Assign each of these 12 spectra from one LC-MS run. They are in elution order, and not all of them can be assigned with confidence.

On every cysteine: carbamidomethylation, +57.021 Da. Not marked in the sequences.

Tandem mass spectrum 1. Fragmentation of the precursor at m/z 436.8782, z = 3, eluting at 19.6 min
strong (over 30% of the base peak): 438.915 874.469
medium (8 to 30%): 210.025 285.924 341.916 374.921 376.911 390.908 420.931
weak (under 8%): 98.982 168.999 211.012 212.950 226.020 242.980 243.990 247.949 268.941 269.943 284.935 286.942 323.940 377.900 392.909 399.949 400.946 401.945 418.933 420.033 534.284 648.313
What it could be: not identified

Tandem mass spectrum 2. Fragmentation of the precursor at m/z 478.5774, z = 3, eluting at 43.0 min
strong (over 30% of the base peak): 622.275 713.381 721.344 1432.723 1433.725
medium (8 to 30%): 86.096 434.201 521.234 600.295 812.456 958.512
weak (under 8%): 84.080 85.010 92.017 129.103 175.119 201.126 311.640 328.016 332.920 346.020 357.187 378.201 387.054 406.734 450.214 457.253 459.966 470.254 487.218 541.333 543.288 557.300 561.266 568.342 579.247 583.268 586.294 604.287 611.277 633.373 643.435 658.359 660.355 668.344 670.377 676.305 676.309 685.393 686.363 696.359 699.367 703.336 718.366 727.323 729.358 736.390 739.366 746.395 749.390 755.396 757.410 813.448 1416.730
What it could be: unassigned
Some peaks fit a peptide that may have been co-isolated: KLEVAESPESGMR (3+, m/z 478.24): 175.119 (y1+), 450.214 (y4+), 541.333 (b5+), 670.377 (b6+), 676.309 (y6+), 757.410 (b7+)

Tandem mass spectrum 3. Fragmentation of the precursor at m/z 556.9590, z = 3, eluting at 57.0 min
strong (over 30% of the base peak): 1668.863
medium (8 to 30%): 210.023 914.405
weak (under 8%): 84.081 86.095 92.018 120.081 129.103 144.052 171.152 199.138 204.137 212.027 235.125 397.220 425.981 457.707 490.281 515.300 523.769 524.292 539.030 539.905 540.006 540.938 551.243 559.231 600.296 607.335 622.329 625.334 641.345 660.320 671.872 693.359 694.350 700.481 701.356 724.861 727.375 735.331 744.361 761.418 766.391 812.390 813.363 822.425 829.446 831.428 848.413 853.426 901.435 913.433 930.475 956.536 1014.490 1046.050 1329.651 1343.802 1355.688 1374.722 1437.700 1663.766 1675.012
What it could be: {"SQDKFEIKAAAFEGK": "fair, 75%", "anything else": "speculative, 25%"}
Explained peaks: 84.081 (K-NH3 immonium), 86.095 (L/I immonium), 120.081 (F immonium), 129.103 (y1-H2O+), 204.137 (y2+), 523.769 (y10-NH3++), 622.329 (y6+), 693.359 (y7+), 724.861 (b13-NH3++), 727.375 (y13++), 735.331 (b6+), 848.413 (b7+), 1668.863 (prec+)

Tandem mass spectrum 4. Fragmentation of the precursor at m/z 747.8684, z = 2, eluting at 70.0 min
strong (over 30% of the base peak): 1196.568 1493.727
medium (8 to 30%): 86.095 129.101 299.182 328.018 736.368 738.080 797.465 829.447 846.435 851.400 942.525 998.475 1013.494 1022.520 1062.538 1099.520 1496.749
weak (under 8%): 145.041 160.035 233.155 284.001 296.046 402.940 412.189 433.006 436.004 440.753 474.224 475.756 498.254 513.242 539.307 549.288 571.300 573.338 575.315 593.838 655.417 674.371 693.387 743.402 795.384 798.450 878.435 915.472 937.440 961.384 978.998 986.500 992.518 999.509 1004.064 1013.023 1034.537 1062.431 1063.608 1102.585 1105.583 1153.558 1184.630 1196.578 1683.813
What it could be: {"QGIPTFDYGNNIR": "good, 85%", "anything else": "speculative, 15%"}
Formula: C66H99N19O21
Calculated mass: 1493.7263 Da
Bond coverage: 5 of 12
Explained peaks: 86.095 (L/I immonium), 736.368 (y6+), 851.400 (y7+), 998.475 (y8+), 1099.520 (y9+), 1196.568 (y10+)

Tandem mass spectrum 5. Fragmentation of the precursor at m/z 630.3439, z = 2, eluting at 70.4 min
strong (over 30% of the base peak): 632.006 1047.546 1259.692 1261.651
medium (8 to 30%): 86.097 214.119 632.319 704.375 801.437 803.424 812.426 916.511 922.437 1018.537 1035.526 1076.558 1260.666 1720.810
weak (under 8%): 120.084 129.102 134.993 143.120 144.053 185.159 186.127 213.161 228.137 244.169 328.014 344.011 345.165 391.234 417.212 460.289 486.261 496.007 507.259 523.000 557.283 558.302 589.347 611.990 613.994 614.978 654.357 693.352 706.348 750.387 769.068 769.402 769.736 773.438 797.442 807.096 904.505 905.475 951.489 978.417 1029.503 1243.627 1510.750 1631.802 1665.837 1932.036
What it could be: no peptide assigned

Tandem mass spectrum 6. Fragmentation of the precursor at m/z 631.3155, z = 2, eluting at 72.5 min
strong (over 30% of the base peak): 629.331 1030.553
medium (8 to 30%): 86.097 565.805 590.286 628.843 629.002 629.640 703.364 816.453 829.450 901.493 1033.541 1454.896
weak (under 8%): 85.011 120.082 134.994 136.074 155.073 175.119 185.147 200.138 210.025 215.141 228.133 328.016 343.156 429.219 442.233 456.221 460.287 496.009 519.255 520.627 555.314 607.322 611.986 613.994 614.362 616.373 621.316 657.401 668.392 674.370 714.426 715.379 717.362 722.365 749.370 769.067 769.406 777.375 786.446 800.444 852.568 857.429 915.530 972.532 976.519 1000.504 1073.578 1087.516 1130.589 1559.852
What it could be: {"MPGFDGLQVAAR": "good, 85%", "anything else": "speculative, 15%"}
Formula: C55H88N16O16S
Calculated mass: 1260.6285 Da
Bond coverage: 7 of 11
Explained peaks: 86.097 (L/I immonium), 120.082 (F immonium), 175.119 (y1+), 565.805 (y11++), 657.401 (y6+), 714.426 (y7+), 829.450 (y8+), 976.519 (y9+), 1033.541 (y10+), 1087.516 (b11+), 1130.589 (y11+)

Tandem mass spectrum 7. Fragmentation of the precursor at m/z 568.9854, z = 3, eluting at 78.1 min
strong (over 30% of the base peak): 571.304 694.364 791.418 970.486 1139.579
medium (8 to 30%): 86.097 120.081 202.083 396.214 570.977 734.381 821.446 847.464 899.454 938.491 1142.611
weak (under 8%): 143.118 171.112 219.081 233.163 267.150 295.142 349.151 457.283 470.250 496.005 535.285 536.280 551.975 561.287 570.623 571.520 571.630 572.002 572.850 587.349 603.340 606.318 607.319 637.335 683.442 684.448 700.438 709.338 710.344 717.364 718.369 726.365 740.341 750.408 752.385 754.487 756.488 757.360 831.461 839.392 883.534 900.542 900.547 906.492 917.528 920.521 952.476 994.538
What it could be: none found

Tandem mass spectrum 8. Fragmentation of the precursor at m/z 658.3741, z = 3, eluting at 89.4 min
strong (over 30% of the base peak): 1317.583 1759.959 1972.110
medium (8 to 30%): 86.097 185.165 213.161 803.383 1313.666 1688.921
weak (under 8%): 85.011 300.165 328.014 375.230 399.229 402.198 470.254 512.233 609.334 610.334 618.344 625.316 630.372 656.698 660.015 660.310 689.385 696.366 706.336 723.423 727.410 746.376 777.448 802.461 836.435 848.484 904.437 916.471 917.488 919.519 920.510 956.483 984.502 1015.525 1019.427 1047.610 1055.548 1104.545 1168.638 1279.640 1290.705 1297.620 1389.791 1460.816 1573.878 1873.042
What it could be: {"VLADLAVNEKAAFAAIVEK as its M+1 isotope": "good, 90%"}
Formula: C90H150N22O27
Calculated mass: 1971.1041 Da
Bond coverage: 13 of 18
Explained peaks: 86.097 (L/I immonium), 185.165 (a2+), 213.161 (b2+), 375.230 (y3+), 399.229 (b4+), 630.372 (y6+), 777.448 (y7+), 836.435 (y16-NH3++), 848.484 (y8+), 919.519 (y9+), 1047.610 (y10+), 1290.705 (y12+), 1389.791 (y13+), 1460.816 (y14+), 1573.878 (y15+), 1688.921 (y16+), 1759.959 (y17+), 1873.042 (y18+), 1972.110 (prec+)

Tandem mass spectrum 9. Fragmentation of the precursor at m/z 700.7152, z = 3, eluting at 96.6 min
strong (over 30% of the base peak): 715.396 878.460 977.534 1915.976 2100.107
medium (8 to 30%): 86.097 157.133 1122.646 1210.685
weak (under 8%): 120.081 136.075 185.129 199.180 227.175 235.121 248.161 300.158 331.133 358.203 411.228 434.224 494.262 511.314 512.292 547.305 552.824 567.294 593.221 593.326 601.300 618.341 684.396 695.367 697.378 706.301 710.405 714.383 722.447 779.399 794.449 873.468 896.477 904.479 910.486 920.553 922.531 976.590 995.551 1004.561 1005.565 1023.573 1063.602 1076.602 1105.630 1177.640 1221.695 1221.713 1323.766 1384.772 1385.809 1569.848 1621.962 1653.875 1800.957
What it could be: unassigned

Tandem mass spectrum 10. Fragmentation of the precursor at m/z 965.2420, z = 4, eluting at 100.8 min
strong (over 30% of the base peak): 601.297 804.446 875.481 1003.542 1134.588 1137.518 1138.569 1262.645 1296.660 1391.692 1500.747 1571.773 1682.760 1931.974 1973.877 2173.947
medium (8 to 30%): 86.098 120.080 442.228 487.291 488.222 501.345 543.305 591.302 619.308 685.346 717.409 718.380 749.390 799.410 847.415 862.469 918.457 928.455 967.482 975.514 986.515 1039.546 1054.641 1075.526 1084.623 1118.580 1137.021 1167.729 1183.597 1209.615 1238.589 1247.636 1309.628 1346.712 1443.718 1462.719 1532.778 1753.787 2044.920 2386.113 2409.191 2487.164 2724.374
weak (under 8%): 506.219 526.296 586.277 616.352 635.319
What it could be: unknown
Some peaks fit a peptide that may have been co-isolated: AGFETLVEAGYAPEM[Oxidation]AYFECLHELK (3+, m/z 964.45): 526.296 (y4+), 619.308 (b6+), 718.380 (b7+), 799.410 (y6+), 847.415 (b8+), 918.457 (b9+), 928.455 (y7+), 1075.526 (y8+), 1238.589 (y9+), 1309.628 (y10+), 1682.760 (y13+), 1753.787 (y14+), 1973.877 (y16+), 2044.920 (y17+), 2173.947 (y18+), 2386.113 (y20+), 2487.164 (y21+)

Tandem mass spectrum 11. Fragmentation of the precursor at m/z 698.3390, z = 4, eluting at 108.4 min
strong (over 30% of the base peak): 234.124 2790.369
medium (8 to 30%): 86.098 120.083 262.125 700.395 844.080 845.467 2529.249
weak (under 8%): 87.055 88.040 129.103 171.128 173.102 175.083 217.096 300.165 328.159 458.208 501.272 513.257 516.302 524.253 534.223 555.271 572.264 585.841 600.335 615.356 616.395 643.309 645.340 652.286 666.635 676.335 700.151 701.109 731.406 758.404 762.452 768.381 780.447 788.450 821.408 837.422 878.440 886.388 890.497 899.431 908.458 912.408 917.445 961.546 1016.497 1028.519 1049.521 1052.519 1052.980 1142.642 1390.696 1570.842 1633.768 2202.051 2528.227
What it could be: not identified

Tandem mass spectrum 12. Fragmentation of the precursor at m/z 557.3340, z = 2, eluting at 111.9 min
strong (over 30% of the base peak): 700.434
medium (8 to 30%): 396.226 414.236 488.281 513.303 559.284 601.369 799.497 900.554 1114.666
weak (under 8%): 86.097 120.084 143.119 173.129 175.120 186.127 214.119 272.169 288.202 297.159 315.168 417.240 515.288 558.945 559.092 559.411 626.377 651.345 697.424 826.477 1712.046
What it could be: {"QVSVVEALLR": "tentative, 40%", "anything else": "tentative, 60%"}
Explained peaks: 86.097 (L/I immonium), 175.120 (y1+), 288.202 (y2+), 297.159 (b3-H2O+), 315.168 (b3+), 396.226 (b4-H2O+), 414.236 (b4+), 513.303 (b5+), 601.369 (y5+), 700.434 (y6+), 799.497 (y7+), 826.477 (b8+)

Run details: The biological source of the sample is Pseudomonas fluorescens. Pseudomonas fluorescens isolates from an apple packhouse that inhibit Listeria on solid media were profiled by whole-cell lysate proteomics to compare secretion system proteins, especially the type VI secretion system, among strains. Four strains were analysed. Conditions of this sample: material: cells; medium: BHI broth; time: 24 h growth; extract: whole-cell lysate, tryptic digest. Enzymatic digestion was performed using trypsin. Instrument: TripleTOF 6600.